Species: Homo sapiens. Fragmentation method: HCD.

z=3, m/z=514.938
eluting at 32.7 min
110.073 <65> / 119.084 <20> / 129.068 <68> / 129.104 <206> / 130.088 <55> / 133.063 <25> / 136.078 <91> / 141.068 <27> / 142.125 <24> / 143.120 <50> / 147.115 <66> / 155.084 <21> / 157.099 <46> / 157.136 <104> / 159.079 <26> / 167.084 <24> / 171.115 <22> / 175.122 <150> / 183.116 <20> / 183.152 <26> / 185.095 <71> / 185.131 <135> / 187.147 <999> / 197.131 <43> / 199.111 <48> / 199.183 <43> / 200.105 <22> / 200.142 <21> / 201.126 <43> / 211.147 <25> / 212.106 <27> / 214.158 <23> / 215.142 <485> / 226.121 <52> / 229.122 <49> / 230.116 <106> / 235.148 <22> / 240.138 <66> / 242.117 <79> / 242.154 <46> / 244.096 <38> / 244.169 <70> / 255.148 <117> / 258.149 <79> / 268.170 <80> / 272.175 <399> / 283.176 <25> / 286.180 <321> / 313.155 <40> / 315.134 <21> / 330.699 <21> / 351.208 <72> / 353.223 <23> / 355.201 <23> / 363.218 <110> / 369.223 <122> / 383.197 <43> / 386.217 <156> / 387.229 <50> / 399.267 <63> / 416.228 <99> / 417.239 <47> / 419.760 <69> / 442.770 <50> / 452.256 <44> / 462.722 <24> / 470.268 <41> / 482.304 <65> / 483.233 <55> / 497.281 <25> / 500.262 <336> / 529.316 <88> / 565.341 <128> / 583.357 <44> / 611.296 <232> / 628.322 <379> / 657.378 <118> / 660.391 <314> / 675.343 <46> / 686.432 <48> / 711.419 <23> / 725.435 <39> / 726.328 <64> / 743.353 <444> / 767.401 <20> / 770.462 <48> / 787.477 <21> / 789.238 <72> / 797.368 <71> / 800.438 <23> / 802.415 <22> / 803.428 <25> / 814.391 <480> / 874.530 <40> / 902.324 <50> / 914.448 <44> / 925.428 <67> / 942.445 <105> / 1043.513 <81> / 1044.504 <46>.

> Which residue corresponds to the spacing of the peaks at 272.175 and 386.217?
The interval measures 114.042 and matches asparagine (N), residue mass 114.043.

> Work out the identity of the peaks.
y1 +R 175.122
y2 +P 272.175
y3 +N 386.217
y4 +N 500.262
y5 +Q 628.322
y6 +D 743.353
y7 +A 814.391
y8 +Q 942.445
y9 +T 1043.513
b2 +TL 215.142
b3 +A 286.180
b4 +L 399.267
y2-NH3 255.148
y3-NH3(2+) 185.095
y4-NH3 483.233
y4-NH3(2+) 242.117
y5-NH3 611.296
y6-NH3 726.328
y7-NH3 797.368
y8-NH3 925.428
y8-H2O(2+) 462.722
b2-H2O 197.131
b3-H2O 268.170
b5-H2O 482.304
b6-H2O 583.357
b7-H2O 711.419
a2 187.147
internal-LA-CO 157.136
internal-LA 185.131
internal-QA 200.105
internal-NP 212.106
internal-TQ 230.116
internal-DQ 244.096
internal-QAD 315.134
internal-ALTT 387.229

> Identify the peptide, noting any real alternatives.
TLALTTQADQNNPR
Estimated confidence: 99%

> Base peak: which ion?
Peak m/z 187.147 -> a2: the first 2 residues (TL), charge 1+, minus CO.

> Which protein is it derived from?
Large ribosomal subunit protein mL65 (MRPS30, Q9NP92), residues 376 to 389.

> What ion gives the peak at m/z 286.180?
The ion b3 gives the peak at m/z 286.180; it corresponds to the first 3 residues (TLA), charge 1+.

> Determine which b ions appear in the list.
b2, b3 and b4.